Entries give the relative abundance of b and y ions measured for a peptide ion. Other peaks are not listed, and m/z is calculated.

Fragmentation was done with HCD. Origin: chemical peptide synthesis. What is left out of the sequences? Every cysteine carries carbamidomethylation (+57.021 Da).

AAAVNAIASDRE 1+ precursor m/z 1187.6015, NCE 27
304.162 100 y2
313.187 4 b4
419.188 3 y3
427.230 3 b5
498.267 21 b6
506.221 3 y4
577.258 5 y5
611.351 12 b7
682.388 7 b8
690.342 4 y6
761.379 5 y7
1040.548 17 b11

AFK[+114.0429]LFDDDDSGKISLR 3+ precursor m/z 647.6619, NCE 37
175.119 43 y1
219.113 15 b2
288.203 12 y2
308.711 6 y5^2
337.221 10 y6^2
375.235 82 y3
380.737 29 y7^2
438.251 22 y8^2
461.251 80 b3
488.319 100 y4
495.764 25 y9^2
553.278 42 y10^2
574.335 11 b4
610.791 67 y11^2
616.414 22 y5
673.436 60 y6
684.326 96 y12^2
721.403 2 b5
740.868 38 y13^2
760.468 82 y7
861.936 5 y14^2
875.495 43 y8
990.521 35 y9
1105.548 43 y10
1220.575 71 y11
1367.644 39 y12
1480.728 9 y13

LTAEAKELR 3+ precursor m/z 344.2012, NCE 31
175.119 100 y1
215.139 8 b2
273.174 9 y4^2
288.203 44 y2
308.692 26 y5^2
373.214 16 y6^2
408.732 40 y7^2
417.246 55 y3
459.256 35 y8^2
545.341 48 y4
616.378 88 y5
745.420 62 y6
816.457 5 y7

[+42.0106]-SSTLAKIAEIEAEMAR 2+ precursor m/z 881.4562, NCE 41
175.119 44 y1
217.082 2 b2
246.156 10 y2
318.130 72 b3
377.197 36 y3
431.214 36 b4
502.251 12 b5
506.239 6 y4
577.276 46 y5
630.834 3 y11^2
706.319 17 y6
743.430 11 b7
814.467 2 b8
819.403 36 y7
943.509 1 b9
948.445 29 y8
1019.483 100 y9
1132.567 77 y10
1260.662 39 y11
1331.699 36 y12
1444.783 6 y13

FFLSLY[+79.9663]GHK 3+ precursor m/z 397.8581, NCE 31
147.113 8 y1
284.172 14 y2
292.615 1 y4^2
295.144 12 b2
341.193 16 y3
349.157 7 y5^2
392.673 14 y6^2
408.228 2 b3
449.215 5 y7^2
522.749 1 y8^2
584.223 48 y4
697.307 28 y5
784.339 100 y6
897.423 8 y7

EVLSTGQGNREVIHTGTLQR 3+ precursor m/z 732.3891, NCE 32
175.119 6 y1
229.118 23 b2
342.202 3 b3
406.722 10 y7^2
574.331 12 y5
675.378 20 y6
740.903 12 y13^2
804.932 6 y14^2
812.437 14 y7
833.443 39 y15^2
883.966 38 y16^2
925.521 6 y8
927.482 100 y17^2
984.024 83 y18^2
1042.528 1 b10
1270.639 1 b12
1383.723 7 b13